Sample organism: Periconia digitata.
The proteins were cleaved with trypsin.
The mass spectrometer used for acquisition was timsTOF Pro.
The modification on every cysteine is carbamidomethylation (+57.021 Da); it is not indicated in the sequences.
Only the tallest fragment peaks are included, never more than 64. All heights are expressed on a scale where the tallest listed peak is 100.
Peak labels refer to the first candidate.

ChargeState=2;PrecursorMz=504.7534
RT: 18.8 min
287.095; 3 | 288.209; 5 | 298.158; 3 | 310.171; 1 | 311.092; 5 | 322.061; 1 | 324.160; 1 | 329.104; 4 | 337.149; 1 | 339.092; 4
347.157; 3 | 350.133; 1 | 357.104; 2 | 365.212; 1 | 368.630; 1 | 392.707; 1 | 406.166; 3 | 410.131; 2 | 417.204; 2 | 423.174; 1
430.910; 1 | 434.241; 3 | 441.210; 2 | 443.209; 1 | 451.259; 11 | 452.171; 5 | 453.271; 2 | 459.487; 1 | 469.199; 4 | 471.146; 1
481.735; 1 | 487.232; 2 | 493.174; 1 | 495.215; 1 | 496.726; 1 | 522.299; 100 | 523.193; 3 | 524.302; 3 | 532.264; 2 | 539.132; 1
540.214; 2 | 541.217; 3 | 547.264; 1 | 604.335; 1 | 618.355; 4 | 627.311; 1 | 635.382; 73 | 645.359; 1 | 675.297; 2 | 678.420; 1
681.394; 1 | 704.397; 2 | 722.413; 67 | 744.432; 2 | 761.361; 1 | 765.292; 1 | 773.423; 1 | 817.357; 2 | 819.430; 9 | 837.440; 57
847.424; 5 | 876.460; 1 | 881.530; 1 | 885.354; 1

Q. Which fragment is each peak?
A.
451.259,y3 +YLR
522.299,y4 +A
635.382,y5 +I
722.413,y6 +S
837.440,y7 +D
287.095,b3 +GND
618.355,y5-NH3
704.397,y6-H2O
819.430,y7-H2O
357.104,b4-NH3
469.199,b5-H2O
541.217,b6-NH3

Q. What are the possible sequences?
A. GNDSIAYLR (0.99)

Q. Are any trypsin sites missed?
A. Missed cleavages: none.